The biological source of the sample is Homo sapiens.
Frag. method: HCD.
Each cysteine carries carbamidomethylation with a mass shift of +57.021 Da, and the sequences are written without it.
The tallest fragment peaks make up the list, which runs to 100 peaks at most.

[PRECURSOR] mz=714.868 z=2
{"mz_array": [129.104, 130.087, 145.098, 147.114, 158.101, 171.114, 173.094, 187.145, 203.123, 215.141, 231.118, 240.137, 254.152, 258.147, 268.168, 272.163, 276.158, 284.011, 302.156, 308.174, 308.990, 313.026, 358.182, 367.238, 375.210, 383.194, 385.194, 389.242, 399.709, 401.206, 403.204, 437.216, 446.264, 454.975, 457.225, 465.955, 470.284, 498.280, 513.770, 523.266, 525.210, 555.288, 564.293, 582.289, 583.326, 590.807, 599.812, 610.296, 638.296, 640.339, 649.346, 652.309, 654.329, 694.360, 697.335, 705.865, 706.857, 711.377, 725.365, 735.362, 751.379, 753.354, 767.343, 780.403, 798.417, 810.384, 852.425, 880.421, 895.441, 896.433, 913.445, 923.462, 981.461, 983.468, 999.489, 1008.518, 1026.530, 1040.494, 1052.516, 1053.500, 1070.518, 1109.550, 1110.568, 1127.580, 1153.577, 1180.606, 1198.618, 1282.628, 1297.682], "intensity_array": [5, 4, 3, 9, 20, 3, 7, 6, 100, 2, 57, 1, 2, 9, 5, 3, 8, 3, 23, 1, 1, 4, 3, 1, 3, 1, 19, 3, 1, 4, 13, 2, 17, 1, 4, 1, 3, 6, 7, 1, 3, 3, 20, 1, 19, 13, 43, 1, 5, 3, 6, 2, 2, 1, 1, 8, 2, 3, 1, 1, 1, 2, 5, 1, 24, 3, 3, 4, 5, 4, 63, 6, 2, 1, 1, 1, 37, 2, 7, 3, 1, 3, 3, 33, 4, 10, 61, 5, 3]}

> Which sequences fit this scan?
MVATIDSQHGIEK
Probability correct: 0.99
Other possibilities: none

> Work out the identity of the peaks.
mz,ion
147.114,y1
276.158,y2
389.242,y3
446.264,y4
583.326,y5
798.417,y7
399.709,y7²⁺
913.445,y8
457.225,y8²⁺
1026.530,y9
513.770,y9²⁺
1127.580,y10
564.293,y10²⁺
1198.618,y11
599.812,y11²⁺
1297.682,y12
649.346,y12²⁺
231.118,b2
302.156,b3
403.204,b4
983.468,b9
1040.494,b10
1153.577,b11
1282.628,b12
129.104,y1-H2O
130.087,y1-NH3
258.147,y2-H2O
694.360,y6-NH3
780.403,y7-H2O
895.441,y8-H2O
1008.518,y9-H2O
555.288,y10-H2O²⁺
1180.606,y11-H2O
590.807,y11-H2O²⁺
640.339,y12-H2O²⁺
385.194,b4-H2O
498.280,b5-H2O
203.123,a2
375.210,a4
705.865,precursor-H2O²⁺
145.098,internal AT-CO
171.114,internal VA
173.094,internal AT
187.145,internal TI-CO
215.141,internal TI
254.152,internal VAT-H2O
272.163,internal VAT
308.174,internal HGI
401.206,internal ATID
437.216,internal HGIE

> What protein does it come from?
von Willebrand factor A domain-containing protein 5A (VWA5A, O00534), residues 182 to 194.

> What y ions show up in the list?
y1, y2, y3, y4, y5, y7, y8, y9, y10, y11 and y12.

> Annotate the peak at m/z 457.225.
m/z 457.225 represents y8²⁺, namely the last 8 residues (DSQHGIEK), charge 2+.

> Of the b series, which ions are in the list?
b2, b3, b4, b9, b10, b11 and b12.